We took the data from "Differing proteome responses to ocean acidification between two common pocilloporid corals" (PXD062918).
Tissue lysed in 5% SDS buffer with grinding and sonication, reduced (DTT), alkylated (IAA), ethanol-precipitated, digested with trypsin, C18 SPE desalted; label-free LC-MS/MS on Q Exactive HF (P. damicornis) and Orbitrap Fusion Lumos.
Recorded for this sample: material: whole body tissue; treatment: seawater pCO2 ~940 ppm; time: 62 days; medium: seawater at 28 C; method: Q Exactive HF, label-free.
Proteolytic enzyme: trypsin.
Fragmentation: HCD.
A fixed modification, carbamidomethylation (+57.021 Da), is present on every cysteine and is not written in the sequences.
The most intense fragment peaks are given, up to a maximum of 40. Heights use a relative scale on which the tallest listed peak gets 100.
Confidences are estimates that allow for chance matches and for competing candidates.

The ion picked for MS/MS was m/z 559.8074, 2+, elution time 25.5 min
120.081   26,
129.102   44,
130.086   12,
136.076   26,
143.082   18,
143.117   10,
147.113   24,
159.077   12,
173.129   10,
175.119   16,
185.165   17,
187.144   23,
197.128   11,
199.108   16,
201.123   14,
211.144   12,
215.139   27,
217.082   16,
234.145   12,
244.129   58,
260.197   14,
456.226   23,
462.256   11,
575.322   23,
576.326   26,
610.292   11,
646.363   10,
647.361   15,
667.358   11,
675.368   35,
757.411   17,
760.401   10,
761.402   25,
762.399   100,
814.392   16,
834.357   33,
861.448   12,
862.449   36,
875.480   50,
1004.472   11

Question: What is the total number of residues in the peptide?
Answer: It has 12 residues.

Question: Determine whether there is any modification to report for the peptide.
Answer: None.

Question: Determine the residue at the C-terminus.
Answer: K = lysine.

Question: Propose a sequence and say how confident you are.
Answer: SGVISGGVSDLK 0.99

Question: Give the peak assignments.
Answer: {"147.11": "y1", "260.20": "y2", "462.26": "y4", "675.37": "y7", "762.40": "y8", "875.48": "y9", "244.13": "b3", "129.10": "y1-H2O", "130.09": "y1-NH3"}